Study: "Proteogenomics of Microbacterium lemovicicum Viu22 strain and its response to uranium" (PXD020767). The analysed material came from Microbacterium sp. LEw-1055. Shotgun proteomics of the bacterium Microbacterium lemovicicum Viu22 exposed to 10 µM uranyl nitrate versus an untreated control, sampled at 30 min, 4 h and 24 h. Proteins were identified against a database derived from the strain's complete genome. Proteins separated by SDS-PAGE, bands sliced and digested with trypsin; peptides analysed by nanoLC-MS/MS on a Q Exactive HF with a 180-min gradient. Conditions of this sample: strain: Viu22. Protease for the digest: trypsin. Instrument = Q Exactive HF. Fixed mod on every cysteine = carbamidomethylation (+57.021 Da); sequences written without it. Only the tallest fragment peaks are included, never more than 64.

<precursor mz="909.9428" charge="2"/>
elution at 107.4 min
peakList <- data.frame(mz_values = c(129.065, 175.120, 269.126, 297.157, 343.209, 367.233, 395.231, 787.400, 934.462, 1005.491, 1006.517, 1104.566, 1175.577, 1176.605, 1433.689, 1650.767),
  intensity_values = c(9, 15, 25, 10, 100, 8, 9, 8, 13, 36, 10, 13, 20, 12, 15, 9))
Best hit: AGASVEEAVAFLESDPAR - high
Chemical formula: C78H123N21O29
Bond coverage: 8 of 17
What each peak is: 129.065: b2, 175.120: y1, 269.126: b4-H2O, 343.209: y3, 787.400: y7, 934.462: y8, 1005.491: y9, 1104.566: y10, 1433.689: y13